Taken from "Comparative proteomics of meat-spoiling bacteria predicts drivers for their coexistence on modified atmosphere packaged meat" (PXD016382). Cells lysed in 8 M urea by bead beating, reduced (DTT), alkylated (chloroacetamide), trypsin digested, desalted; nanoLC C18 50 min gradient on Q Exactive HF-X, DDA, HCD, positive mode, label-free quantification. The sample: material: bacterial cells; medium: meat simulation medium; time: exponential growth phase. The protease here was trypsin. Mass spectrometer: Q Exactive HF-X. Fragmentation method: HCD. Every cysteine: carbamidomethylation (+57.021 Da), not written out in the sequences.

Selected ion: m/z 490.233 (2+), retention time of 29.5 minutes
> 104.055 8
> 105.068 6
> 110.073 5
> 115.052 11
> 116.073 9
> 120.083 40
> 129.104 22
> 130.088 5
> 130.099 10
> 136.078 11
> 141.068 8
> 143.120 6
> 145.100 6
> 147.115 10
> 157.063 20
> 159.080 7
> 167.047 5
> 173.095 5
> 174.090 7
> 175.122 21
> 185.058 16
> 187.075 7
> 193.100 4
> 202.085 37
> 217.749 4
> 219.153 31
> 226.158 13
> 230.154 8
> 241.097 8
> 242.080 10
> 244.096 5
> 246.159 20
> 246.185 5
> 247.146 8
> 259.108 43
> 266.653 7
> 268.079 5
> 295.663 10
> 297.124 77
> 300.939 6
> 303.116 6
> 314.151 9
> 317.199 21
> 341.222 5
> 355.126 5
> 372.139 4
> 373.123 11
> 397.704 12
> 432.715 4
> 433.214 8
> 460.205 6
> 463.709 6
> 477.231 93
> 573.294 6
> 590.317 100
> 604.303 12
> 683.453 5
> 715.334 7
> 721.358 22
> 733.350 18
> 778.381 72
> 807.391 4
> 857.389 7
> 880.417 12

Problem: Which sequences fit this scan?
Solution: SNGMICAAR (prob. 0.99)

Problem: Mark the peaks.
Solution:
175.122 → y1
246.159 → y2
317.199 → y3
477.231 → y4
590.317 → y5
295.663 → y5^2+
721.358 → y6
778.381 → y7
202.085 → b2
259.108 → b3
460.205 → y4-17
573.294 → y5-17
185.058 → b2-17
241.097 → b3-18
242.080 → b3-17
372.139 → b4-18
373.123 → b4-17
174.090 → a2
303.116 → int. NGM
104.055 → imm(M)

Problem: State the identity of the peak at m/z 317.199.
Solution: The annotation at m/z 317.199 is y3, which stands for the last 3 residues (AAR), charge 1+.

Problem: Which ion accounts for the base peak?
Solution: For m/z 590.317, the assignment is y5: the last 5 residues (ICAAR), charge 1+.

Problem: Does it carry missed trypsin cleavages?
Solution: The peptide contains none.